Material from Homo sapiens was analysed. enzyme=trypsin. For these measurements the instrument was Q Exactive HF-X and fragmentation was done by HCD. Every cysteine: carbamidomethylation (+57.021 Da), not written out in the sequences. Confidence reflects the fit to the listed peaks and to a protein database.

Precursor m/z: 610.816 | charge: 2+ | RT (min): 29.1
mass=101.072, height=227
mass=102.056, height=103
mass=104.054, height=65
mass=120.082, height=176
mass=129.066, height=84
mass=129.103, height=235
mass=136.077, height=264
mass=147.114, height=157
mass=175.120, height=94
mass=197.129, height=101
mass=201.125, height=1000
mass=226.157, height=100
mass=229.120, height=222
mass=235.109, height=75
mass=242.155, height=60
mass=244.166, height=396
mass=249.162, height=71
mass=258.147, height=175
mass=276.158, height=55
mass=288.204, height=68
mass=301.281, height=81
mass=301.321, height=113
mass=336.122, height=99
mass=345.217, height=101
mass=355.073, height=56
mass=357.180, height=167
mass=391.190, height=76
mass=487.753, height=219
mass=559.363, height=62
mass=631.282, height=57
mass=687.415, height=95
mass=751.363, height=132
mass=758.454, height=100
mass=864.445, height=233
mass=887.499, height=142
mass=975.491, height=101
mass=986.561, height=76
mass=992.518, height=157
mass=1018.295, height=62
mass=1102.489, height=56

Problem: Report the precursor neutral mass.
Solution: Neutral mass: 1219.617 Da; formula: (m/z − 1.00728) × 2.

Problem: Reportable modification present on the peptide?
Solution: No, none.

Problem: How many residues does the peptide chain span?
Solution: Peptide length = 10 residues.

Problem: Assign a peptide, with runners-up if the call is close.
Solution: DIQLENYTPK
How sure: 0.99

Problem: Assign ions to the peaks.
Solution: 101.072 is imm Q; 102.056 is imm E; 129.103 is y1-H2O; 136.077 is imm Y; 147.114 is y1; 201.125 is a2; 226.157 is y2-H2O; 229.120 is b2; 244.166 is y2; 345.217 is y3; 357.180 is b3; 487.753 is y8-H2O²⁺; 751.363 is y6; 864.445 is y7; 975.491 is y8-NH3; 992.518 is y8

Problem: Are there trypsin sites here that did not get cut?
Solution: No missed cleavages.

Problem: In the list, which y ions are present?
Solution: y1, y2, y3, y6, y7 and y8.

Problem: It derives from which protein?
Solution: UL16-binding protein 2 (ULBP2, Q9BZM5), residues 107 to 116 (shared; other genes: 1).